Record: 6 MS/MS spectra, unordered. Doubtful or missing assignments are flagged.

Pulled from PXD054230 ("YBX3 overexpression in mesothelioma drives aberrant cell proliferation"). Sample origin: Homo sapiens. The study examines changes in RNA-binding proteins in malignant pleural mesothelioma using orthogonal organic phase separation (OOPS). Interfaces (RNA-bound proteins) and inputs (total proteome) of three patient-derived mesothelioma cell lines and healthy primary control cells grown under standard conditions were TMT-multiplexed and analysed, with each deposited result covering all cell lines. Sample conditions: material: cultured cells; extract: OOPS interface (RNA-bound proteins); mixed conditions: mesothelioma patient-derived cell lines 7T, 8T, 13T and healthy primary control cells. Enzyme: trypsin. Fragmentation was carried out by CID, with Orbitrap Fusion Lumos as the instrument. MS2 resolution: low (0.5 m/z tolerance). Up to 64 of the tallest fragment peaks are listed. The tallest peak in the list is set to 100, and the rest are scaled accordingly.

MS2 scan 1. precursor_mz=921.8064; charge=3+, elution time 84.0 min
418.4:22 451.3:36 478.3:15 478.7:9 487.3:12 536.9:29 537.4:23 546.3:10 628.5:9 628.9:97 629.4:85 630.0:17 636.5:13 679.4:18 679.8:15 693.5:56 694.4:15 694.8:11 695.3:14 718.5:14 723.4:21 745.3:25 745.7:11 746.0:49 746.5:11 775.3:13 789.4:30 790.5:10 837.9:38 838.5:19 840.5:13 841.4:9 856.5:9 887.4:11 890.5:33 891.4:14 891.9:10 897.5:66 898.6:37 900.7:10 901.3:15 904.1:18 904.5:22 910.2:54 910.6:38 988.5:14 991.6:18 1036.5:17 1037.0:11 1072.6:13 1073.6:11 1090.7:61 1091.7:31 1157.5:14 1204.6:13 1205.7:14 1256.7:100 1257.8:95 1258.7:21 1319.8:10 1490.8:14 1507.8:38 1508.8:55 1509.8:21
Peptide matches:
1) (tmtpro)-IGGDAATTVNN(deam)STPDFGFGGQK(tmtpro) [55%]
2) (tmtpro)-IGGDAATTVN(deam)NSTPDFGFGGQK(tmtpro) [40%]
Same sequence; the site is what is uncertain.
Peak labels, assuming the first:
1256.7,y(9)
628.9,y(9)(2+)
1257.8,y(9) M+1
629.4,b(4)-H2O
897.5,y(6)
1090.7,b(9)
693.5,y(4)
837.9,y(13)(2+)
1507.8,b(13)
898.6,y(6) M+1
451.3,y(1)
890.5,b(7)
1091.7,b(9) M+1
789.4,b(6)
418.4,b(1)
679.4,y(10)(2+)
991.6,b(8)
1036.5,b(18)(2+)
694.4,y(4) M+1
891.4,b(7) M+1
718.5,b(5)
1490.8,b(13)-NH3
988.5,y(16)(2+)
636.5,y(3)
840.5,y(5)
1204.6,b(10)
1072.6,b(9)-H2O
790.5,b(6) M+1
1319.8,b(11)

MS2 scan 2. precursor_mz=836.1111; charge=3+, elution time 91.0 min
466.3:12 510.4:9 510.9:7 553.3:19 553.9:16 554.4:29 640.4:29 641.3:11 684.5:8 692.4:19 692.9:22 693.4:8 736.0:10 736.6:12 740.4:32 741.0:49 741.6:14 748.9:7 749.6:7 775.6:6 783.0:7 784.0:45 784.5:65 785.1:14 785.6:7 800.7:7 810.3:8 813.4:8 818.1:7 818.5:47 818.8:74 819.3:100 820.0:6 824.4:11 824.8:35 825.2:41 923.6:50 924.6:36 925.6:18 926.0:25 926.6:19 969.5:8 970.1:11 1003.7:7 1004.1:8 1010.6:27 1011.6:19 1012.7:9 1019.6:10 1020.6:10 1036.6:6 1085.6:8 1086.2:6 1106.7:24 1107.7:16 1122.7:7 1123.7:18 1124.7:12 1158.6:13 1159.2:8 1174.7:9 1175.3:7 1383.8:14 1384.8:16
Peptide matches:
1) (tmtpro)-M(ox)LAQSALSPYLSSPVSSYQR isolated at M+1 [45%]
2) (tmtpro)-MLAQSALSP(ox)YLSSPVSSYQR isolated at M+1 [5%]
Same sequence; the site is what is uncertain.
Peak labels, assuming the first:
923.6,y(8)
818.5,y(7)-H2O
924.6,y(8) M+1
640.4,y(5)
1010.6,y(9)
1011.6,y(9) M+1
553.3,y(4)
692.4,y(12)(2+)
926.6,y(17)-H2O(2+)
1123.7,y(10)
1383.8,y(12)
1124.7,y(10) M+1
466.3,y(3)
641.3,y(5) M+1
1020.6,b(17)(2+)
736.0,y(13)(2+)
1122.7,b(8)
783.0,b(12)-H2O(2+)

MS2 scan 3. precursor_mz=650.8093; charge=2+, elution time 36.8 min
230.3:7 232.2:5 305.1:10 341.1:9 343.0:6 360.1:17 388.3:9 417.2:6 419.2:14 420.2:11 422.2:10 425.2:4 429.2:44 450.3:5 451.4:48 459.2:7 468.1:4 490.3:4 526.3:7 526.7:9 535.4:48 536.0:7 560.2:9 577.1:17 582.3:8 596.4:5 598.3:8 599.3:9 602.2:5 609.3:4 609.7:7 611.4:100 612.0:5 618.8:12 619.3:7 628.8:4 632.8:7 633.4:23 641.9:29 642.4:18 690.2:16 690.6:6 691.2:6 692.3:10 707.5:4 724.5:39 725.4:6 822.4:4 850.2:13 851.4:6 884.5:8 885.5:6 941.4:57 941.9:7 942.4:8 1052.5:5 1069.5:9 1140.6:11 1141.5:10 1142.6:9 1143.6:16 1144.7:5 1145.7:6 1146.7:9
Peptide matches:
1) C(cam)AQGC(cam)IC(cam)K(tmtpro) [99%]
Peak labels:
611.4,y(2)
941.4,y(5)
535.4,y(6)(2+)
451.4,y(1)
724.5,y(3)
641.9,parent-H2O(2+)
360.1,b(3)
577.1,b(5)
690.2,b(6)
850.2,b(7)
1140.6,y(7)
1141.5,y(7) M+1
1069.5,y(6)
560.2,b(5)-NH3
884.5,y(4)
343.0,b(3)-NH3
725.4,y(3) M+1
417.2,b(4)
851.4,b(7) M+1
885.5,y(4) M+1
1052.5,y(6)-NH3
822.4,a(7)

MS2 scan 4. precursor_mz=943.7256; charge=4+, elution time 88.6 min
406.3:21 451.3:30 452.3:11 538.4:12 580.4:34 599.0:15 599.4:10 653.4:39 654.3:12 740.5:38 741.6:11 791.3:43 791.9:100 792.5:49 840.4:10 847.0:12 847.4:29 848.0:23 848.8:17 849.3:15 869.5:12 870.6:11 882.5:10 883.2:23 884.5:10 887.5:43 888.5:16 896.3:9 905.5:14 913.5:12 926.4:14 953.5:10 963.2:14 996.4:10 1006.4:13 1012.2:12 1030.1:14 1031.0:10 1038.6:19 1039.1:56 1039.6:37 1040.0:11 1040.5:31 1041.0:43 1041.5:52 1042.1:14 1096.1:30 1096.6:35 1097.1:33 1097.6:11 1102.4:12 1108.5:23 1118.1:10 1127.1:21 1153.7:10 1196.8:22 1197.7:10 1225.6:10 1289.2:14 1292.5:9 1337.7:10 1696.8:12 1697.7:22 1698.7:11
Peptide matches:
1) (tmtpro)-TPSTMENDSSNLDPSQAPSLAQPLVFSN(deam)SK(tmtpro) [90%]
Peak labels:
887.5,y(5)
791.3,b(12)(2+)
1041.0,b(17)(2+)
653.4,y(3)
740.5,y(4)
451.3,y(1)
1096.1,y(18)(2+)
1196.8,y(8)
406.3,b(1)
1038.6,y(17)(2+)
888.5,y(5) M+1
599.0,y(8)(2+)
847.0,y(13)(2+)
1696.8,b(13)
538.4,y(2)
654.3,y(3) M+1
869.5,y(5)-H2O
452.3,y(1) M+1
741.6,y(4) M+1
1197.7,y(8) M+1

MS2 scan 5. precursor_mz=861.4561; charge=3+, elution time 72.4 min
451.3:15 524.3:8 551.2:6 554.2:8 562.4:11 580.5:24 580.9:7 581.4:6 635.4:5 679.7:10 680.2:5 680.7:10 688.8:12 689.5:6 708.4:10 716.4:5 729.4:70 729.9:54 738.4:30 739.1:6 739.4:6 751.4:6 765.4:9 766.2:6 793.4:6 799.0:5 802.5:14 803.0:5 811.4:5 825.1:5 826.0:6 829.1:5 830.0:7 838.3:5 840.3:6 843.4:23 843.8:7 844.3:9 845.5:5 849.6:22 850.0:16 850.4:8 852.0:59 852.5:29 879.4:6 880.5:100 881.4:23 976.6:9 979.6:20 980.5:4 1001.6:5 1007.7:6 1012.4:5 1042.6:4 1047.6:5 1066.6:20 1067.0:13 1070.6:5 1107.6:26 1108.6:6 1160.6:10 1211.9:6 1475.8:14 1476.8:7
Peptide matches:
1) (tmtpro)-EQPPGYAIDTVQVN(deam)GQEK(tmtpro) [90%]
Peak labels:
880.5,y(5)
729.4,b(11)-H2O(2+)
852.0,b(13)(2+)
738.4,b(4)-H2O or b(11)(2+)
1107.6,y(7)
580.5,y(2)
881.4,y(5) M+1
979.6,y(6)
451.3,y(1)
1475.8,b(11)
802.5,b(12)(2+)
688.8,b(10)(2+)
562.4,b(2) or y(2)-H2O
708.4,y(3)
1160.6,b(8)
765.4,y(4)
976.6,b(6)
524.3,b(7)(2+)
1476.8,b(11) M+1
1108.6,y(7) M+1
793.4,b(12)-H2O(2+)
1047.6,b(7)
980.5,y(6) M+1

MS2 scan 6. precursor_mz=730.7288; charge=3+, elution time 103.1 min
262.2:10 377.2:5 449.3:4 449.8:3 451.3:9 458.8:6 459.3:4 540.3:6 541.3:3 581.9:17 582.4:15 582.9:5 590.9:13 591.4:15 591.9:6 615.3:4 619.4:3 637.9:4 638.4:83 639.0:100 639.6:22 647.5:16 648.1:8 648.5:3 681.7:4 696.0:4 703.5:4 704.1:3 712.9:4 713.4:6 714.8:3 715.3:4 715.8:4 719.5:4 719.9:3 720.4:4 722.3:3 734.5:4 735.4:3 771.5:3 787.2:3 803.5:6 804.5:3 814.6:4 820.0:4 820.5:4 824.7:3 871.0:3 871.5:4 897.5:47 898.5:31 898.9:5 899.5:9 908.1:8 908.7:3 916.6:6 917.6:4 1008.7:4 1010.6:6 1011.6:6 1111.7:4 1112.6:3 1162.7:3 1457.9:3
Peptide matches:
1) (tmtpro)-LAQEGIYTLYPFIN(deam)SR [80%]
Peak labels:
897.5,y(7)
898.5,y(7) M+1
581.9,b(8)-H2O(2+)
647.5,b(9)(2+)
590.9,b(8)(2+)
262.2,y(2)
916.6,b(6)
1010.6,y(8)
803.5,b(5)
377.2,y(3)
917.6,b(6) M+1
637.9,y(10)(2+)
1008.7,b(15)(2+)
449.3,y(7)(2+)
734.5,y(6)
1111.7,y(9)
619.4,y(5)-H2O
1112.6,y(9) M+1
1162.7,b(8)-H2O
719.9,b(10)-H2O(2+)
804.5,b(5) M+1